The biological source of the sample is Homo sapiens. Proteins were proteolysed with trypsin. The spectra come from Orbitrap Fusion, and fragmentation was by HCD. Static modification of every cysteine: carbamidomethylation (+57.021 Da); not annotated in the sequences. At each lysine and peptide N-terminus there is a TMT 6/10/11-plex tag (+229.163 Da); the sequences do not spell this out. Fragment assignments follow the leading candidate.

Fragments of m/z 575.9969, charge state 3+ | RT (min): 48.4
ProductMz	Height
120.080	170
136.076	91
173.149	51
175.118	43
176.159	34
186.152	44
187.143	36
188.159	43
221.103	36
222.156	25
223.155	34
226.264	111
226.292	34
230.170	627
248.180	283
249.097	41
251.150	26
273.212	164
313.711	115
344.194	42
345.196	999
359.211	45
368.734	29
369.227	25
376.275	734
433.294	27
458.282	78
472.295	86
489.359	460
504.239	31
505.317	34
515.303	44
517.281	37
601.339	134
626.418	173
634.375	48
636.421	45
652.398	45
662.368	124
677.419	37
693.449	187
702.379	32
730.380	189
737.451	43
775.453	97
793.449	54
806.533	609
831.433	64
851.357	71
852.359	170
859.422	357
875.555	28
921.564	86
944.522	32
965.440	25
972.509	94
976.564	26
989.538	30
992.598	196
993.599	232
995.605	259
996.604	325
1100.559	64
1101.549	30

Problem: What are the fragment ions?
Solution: {"y1 +K": 376.275, "y2 +L": 489.359, "y3 +H": 626.418, "y3++": 313.711, "y6 +ELQ": 996.604, "b1 +E": 359.211, "b2 +L": 472.295, "b3 +E": 601.339, "b4 +E": 730.380, "b5 +E": 859.422, "b6 +L": 972.509, "b7 +Q": 1100.559, "y4-NH3": 737.451, "y4-NH3++": 369.227, "a5": 831.433, "cleaved tag": 230.170}

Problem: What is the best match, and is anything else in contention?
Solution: ELEEELQHLK (99%)

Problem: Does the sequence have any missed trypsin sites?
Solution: Missed sites: 0.

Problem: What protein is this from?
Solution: TATA element modulatory factor (TMF1, P82094), residues 599 to 608.